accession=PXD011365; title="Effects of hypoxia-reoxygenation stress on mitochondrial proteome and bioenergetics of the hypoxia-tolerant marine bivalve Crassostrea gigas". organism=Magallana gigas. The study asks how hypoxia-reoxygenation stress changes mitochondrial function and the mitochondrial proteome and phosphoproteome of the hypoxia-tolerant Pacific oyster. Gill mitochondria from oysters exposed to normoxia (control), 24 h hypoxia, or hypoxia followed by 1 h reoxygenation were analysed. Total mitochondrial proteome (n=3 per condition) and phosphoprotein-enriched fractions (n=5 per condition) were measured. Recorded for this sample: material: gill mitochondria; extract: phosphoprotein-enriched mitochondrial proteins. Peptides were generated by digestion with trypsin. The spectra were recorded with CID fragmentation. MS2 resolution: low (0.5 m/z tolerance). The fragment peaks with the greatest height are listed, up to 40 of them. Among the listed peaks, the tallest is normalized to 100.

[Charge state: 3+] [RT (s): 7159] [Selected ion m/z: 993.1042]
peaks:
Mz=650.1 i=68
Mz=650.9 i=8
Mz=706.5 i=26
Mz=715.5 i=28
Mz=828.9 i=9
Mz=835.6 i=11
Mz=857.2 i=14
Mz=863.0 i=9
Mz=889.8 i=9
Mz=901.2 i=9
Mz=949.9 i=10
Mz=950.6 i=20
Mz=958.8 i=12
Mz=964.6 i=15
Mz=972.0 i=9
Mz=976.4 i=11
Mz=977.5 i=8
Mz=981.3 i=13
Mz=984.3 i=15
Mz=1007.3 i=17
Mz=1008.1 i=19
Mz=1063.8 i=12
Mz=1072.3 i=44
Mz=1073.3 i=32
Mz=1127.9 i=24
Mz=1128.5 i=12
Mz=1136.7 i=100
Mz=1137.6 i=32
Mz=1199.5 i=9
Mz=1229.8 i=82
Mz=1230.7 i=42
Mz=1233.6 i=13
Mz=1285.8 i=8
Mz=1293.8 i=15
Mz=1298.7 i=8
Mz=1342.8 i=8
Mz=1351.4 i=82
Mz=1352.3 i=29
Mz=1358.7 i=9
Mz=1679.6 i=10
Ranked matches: {"LYDQWEENDDEELPEDELPEWKR": "99%"}
Formula: C131H185N31O49
Mass error: -1.0 ppm
Matched intensity: 58%
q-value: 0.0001
Ions assigned: y10^2 at 650.1, b5 or y11^2 at 706.5, y5 at 715.5, y13^2 or b6 at 835.6, y20^3 at 863.0, y21^3 at 901.2, y15^2 at 950.6, b7 at 964.6, y17^2 at 1072.3, y18^2 at 1136.7, y19^2 at 1229.8, y20^2 at 1293.8, y10 at 1298.7, y21^2 at 1351.4, b13 at 1679.6